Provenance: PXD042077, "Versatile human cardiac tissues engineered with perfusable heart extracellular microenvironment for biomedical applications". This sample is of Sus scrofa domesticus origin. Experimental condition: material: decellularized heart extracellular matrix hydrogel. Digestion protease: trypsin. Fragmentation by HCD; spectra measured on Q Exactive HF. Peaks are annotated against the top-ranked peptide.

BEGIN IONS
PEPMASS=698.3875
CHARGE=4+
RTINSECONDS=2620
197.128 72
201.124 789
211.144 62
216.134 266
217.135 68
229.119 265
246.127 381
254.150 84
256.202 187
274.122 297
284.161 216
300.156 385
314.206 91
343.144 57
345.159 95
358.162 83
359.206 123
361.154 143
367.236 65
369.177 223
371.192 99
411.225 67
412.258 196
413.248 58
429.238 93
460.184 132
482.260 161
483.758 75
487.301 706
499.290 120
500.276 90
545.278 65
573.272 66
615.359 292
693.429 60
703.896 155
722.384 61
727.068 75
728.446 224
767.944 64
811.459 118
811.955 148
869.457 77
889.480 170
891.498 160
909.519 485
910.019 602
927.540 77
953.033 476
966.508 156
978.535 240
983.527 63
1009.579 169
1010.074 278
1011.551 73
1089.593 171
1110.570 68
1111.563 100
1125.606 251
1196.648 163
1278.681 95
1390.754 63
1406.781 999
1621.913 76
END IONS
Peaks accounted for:
y4: 487.301
y5 +Q: 615.359
y6 +L: 728.446
y7 +Y: 891.498
y8 +S: 978.535
y9 +F: 1125.606
y10 +A: 1196.648
y12 +PL: 1406.781
y12^2: 703.896
y13^2 +K: 767.944
y14 +S: 1621.913
y14^2: 811.459
y16^2 +PV: 909.519
y17^2 +S: 953.033
y18^2 +I: 1009.579
y19^2 +C(+57.02): 1089.593
b2 +SL: 201.124
b3 +L: 314.206
b4 +D: 429.238
b5 +A: 500.276
b4-H2O: 411.225
b5-H2O: 482.260
int(PV): 197.128
int(PL): 211.144
int(SK): 216.134
int(LC(+57.02)-CO): 246.127
int(LC(+57.02)): 274.122
int(SPV): 284.161
int(LDA): 300.156
int(C(+57.02)IS-H2O): 343.144
int(ALC(+57.02)): 345.159
int(C(+57.02)IS): 361.154
int(SPVS): 371.192
int(PVSK): 412.258
int(SK)+i: 217.135
y14^2+i: 811.955
y16^2+i: 910.019
y18^2+i: 1010.074
Assignment: SLLDALC(+57.02)ISPVSKPLAFSYLQPSRK - confident, 99%
Calculated monoisotopic mass: 2789.5150 Da; Error: +2.1 ppm; Cleavages seen: 18 of 24; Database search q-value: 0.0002; Species: Sus scrofa; Precursor neutral mass: 2789.521 Da
Apparently also in the isolation window: DIEIKPSVELPFNTFNVK (3+), giving b2 229.119, b3 358.162, y6 722.384, y7 869.457, y8 966.508